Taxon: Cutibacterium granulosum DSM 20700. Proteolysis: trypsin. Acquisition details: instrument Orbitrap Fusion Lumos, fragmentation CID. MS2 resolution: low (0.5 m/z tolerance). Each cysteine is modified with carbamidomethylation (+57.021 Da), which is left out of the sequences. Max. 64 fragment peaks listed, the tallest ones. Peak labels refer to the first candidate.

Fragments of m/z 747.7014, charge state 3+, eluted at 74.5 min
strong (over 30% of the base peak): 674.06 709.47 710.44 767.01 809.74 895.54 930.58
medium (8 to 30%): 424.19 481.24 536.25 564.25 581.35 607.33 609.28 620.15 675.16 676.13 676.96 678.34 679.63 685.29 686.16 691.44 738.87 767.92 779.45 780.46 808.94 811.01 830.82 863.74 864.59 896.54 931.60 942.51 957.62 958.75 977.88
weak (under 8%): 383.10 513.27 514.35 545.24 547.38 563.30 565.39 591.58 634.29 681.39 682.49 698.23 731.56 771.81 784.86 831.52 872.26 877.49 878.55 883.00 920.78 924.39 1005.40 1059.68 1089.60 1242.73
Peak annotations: {"y5": 609.28, "y7 +GI": 779.45, "y8 +Y": 942.51, "y9 +F": 1089.60, "y9 2+": 545.24, "y11 2+ +PC": 674.06, "y12 2+ +W": 767.01, "y13 2+ +Q": 830.82, "y16 2+ +PPV": 977.88, "b6": 581.35, "b7 +Q": 709.47, "b8 +W": 895.54, "b6-H2O": 563.30, "b7-H2O": 691.44, "b8-H2O": 877.49, "a7": 681.39, "b7 13C": 710.44, "y7 13C": 780.46, "b8 13C": 896.54}
Shortlist:
  ISSPPVQWPCFYGIDFATR (90%)
Mods: only the fixed ones | Elemental formula: C105H149N25O28S | Theoretical neutral mass: 2240.0725 Da | Error: +4.4 ppm | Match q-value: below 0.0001